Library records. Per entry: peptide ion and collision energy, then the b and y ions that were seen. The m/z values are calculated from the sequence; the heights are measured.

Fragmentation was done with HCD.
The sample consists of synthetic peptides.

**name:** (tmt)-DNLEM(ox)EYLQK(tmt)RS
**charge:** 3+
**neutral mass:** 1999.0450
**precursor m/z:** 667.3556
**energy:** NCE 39
Mass;RA;assignment
345.197;1000;b1
459.240;950;b2
572.324;720;b3
701.367;670;b4
512.311;620;y6++
262.151;200;y2
576.832;170;y7++
310.208;130;y3++
430.779;120;y5++
374.237;110;y4++
1023.615;70;y6
747.467;60;y4
977.445;60;b6
860.552;50;y5
1152.657;40;y7
619.409;30;y3
828.435;30;y11++
106.050;20;y1
1140.508;20;b7
869.958;10;b10++
//

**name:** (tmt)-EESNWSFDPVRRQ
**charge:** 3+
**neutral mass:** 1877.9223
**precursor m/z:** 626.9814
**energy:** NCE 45
Mass;RA;assignment
328.204;1000;y5++
689.330;830;b4
488.255;580;b2
359.213;490;b1
575.287;470;b3
655.400;190;y5
303.178;180;y2
875.410;90;b5
147.076;80;y1
1224.537;50;b8
962.442;40;b6
279.677;20;y4++
1004.527;20;y8
//

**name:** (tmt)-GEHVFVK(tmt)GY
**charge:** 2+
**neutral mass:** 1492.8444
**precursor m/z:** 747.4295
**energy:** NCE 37
Mass;RA;assignment
553.293;1000;b3
652.362;700;b4
799.430;590;b5
416.234;550;b2
596.361;390;y3
842.497;390;y5
695.429;240;y4
898.498;230;b6
941.566;170;y6
287.192;130;b1
628.382;80;b7++
1078.625;70;y7
//

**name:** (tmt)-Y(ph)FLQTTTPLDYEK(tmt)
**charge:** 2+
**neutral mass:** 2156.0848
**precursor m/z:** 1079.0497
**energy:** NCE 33
Mass;RA;assignment
993.545;1000;y6
668.382;970;y3
376.276;560;y1
861.411;500;b4
473.200;430;b1
733.352;400;b3
1296.688;340;y9
1489.718;290;b10
620.268;280;b2
1094.593;250;y7
1195.641;250;y8
783.409;240;y4
505.318;190;y2
962.459;170;b5
1424.747;130;y10
1684.900;110;y12
1537.831;100;y11
1063.506;80;b6
1164.554;80;b7
1781.824;60;b12
1374.691;40;b9
1652.781;40;b11
896.493;30;y5
//

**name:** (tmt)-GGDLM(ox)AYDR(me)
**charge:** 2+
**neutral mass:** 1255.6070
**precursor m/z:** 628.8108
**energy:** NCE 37
Mass;RA;assignment
189.135;1000;y1
459.240;630;b3
572.324;260;b4
538.262;90;y4
719.360;60;b5
287.192;50;b1
790.397;50;b6
344.213;40;b2
798.381;40;y6
304.162;30;y2
467.225;30;y3
1068.487;30;b8
953.460;10;b7
//

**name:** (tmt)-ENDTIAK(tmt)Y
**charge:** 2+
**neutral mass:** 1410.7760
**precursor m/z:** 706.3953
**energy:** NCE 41
Mass;RA;assignment
588.283;1000;b3
689.330;550;b4
359.213;330;b1
610.376;330;y3
802.414;320;b5
873.452;220;b6
539.339;200;y2
824.508;170;y5
473.256;150;b2
182.081;100;y1
1053.578;90;y7
723.460;80;y4
//

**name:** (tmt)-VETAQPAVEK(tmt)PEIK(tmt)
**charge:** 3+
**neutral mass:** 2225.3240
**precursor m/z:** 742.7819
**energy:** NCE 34
Mass;RA;assignment
715.455;1000;y4
758.425;740;b5
734.961;680;y9++
756.445;670;b10++
536.860;460;y5++
376.276;310;y1
329.239;290;b1
630.366;290;b4
458.281;280;b2
489.360;220;y2
559.329;220;b3
601.381;170;y6++
650.916;150;y7++
926.514;140;b7
949.554;120;y13++
869.493;110;b12++
885.032;110;y12++
1025.583;80;b8
1154.625;70;b9
798.990;60;y10++
926.035;60;b13++
1072.713;60;y5
1201.756;60;y6
618.402;50;y3
834.508;50;y11++
686.434;40;y8++
855.477;40;b6
1468.914;40;y9
1300.824;30;y7
358.231;10;y4++
//

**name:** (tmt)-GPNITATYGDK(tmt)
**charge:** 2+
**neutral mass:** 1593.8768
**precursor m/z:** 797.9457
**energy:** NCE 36
Mass;RA;assignment
376.276;1000;y1
984.520;600;y7
611.371;580;b4
883.472;540;y6
1219.616;520;b10
812.435;490;y5
287.192;480;b1
712.419;470;b5
711.387;420;y4
884.504;410;b7
548.324;390;y3
498.287;380;b3
783.456;370;b6
491.303;220;y2
1308.700;180;y10
//

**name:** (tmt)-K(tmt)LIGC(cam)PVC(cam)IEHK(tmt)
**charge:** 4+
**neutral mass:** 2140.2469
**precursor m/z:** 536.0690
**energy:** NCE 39
Mass;RA;assignment
515.828;1000;b5++
613.888;400;b7++
513.335;370;y2
376.276;330;y1
257.171;200;y2++
642.377;200;y3
693.904;180;b8++
435.812;140;b4++
407.302;100;b3++
915.492;90;y5
350.760;80;b2++
755.461;80;y4
458.250;50;y5++
564.354;50;b6++
294.218;30;b1++
321.692;30;y3++
814.967;30;b10++
1030.648;30;b5
378.234;20;y4++
556.310;20;y7++
587.428;20;b1
589.333;20;b11+++
750.446;20;b9++
700.512;10;b2
870.618;10;b4
//

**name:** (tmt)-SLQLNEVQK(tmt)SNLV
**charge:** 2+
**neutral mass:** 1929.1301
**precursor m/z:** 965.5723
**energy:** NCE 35
Mass;RA;assignment
558.345;1000;b3
850.491;769;b11++
317.202;667;b1
914.514;615;b6
430.286;590;b2
917.562;397;y6
1013.583;385;b7
789.503;346;y5
785.472;321;b5
671.429;269;b4
749.953;244;b9++
907.033;231;b12++
793.469;167;b10++
1016.630;167;y7
1259.716;167;y9
1372.800;154;y10
231.170;141;y2
1141.641;141;b8
1145.673;141;y8
//

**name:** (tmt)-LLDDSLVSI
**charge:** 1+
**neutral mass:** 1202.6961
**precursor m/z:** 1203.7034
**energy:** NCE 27
Mass;RA;assignment
985.577;1000;b7
886.508;610;b6
686.392;480;b4
571.365;320;b3
1072.609;290;b8
773.424;230;b5
456.338;130;b2
343.254;120;b1
861.456;10;y8
//

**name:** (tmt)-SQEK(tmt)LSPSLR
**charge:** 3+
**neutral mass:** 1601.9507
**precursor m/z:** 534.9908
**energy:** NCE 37
Mass;RA;assignment
175.119;1000;y1
566.342;870;b6++
658.385;850;b8++
714.927;580;b9++
466.284;450;b4++
522.826;390;b5++
472.288;210;y4
559.320;210;y5
643.885;190;y9++
515.335;160;y7++
574.303;150;b3
672.404;150;y6
317.202;140;b1
445.261;100;b2
579.856;100;y8++
288.203;50;y2
//

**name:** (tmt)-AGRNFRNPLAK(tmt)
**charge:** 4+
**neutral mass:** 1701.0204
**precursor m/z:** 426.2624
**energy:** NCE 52
Mass;RA;assignment
447.313;1000;y2
120.081;900;immonium F
376.276;660;y1
257.669;420;b3++
301.207;400;b1
314.690;370;b4++
358.229;320;b2
388.224;170;b5++
560.397;150;y3
775.441;150;b5
311.186;100;b6+++
466.275;70;b6++
349.200;60;b7+++
514.330;40;b3
628.373;40;b4
657.450;40;y4
//

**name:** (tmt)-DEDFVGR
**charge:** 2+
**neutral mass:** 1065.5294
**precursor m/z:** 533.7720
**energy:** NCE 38
Mass;RA;assignment
589.267;1000;b3
478.277;980;y4
175.119;830;y1
736.335;450;b4
345.197;310;b1
722.347;220;y6
232.140;180;y2
474.240;150;b2
835.404;140;b5
593.304;120;y5
892.425;110;b6
331.209;90;y3
//